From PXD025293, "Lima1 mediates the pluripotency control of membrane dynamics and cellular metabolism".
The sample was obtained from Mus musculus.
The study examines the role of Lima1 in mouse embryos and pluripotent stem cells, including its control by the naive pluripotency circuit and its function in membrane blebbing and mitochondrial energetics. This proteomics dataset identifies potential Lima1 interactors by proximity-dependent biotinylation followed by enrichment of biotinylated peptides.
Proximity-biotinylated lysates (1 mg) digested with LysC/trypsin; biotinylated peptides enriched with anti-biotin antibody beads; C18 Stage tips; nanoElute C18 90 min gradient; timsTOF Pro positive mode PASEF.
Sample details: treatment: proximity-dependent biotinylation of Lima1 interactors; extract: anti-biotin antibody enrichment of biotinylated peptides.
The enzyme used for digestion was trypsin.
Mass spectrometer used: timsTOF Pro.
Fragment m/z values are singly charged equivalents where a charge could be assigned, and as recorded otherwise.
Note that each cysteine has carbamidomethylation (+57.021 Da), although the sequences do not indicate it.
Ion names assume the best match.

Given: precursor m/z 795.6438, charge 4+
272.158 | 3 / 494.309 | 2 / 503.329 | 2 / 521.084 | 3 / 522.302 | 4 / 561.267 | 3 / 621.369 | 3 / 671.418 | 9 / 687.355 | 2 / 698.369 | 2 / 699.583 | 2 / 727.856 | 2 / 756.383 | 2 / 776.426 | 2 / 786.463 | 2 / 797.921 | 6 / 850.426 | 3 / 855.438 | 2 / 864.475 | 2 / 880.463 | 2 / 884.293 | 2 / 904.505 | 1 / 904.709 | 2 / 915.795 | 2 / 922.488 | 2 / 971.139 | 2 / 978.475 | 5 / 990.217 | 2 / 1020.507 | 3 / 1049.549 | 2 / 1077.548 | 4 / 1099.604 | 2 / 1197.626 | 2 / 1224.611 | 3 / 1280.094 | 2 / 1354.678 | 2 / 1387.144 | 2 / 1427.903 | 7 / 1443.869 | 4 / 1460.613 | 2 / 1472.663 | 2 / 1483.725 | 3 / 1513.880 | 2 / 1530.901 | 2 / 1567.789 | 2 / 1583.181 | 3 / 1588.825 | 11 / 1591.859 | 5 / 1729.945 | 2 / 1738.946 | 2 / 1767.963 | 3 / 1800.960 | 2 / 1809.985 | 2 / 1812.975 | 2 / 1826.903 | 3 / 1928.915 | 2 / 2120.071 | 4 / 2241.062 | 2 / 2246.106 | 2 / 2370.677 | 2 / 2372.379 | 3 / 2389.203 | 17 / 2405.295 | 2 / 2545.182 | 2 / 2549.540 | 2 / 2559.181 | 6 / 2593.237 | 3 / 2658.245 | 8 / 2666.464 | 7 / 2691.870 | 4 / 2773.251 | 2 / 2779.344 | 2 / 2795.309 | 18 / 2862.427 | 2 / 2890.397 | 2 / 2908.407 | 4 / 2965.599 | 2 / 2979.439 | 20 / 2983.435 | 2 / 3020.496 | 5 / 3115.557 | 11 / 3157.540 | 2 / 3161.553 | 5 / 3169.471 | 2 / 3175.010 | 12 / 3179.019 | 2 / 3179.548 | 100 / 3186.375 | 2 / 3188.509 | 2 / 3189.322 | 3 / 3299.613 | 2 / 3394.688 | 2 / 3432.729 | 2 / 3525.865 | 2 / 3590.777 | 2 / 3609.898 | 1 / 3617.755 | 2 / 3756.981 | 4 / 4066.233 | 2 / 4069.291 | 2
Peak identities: prec 3179.548 | y25 2979.439 | y23 2795.309 | y22 2658.245 | y21 2559.181 | y16^2+ 978.475 | b10 1077.548 | y24 2908.407 | b5 522.302 | b11 1224.611 | y15 1826.903 | b3 272.158 | b6 621.369 | a10 1049.549 | b20 2246.106 | b24^2+ 1387.144 | b24 2773.251 | y21^2+ 1280.094 | a5 494.309 | y12 1472.663 | y24^4+ 727.856 | b19^3+ 687.355 | b9-H2O 922.488 | y24-H2O 2890.397
Best match: SIALHVGFDHFEQLLSGAHWM(+15.99)DQHFLK
Posterior probability: 90%
Error: +0.4 ppm; Matched intensity: 46%; Cleavages seen: 12 of 26; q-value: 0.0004; Protein: Glucose-6-phosphate isomerase (Gpi, P06745); Location: 283-309; Observed mass: 3178.546 Da; Stretches of unproven order: S1-I2, G7-H10, Q13-L15, S16-H19, M21-H24, F25-K27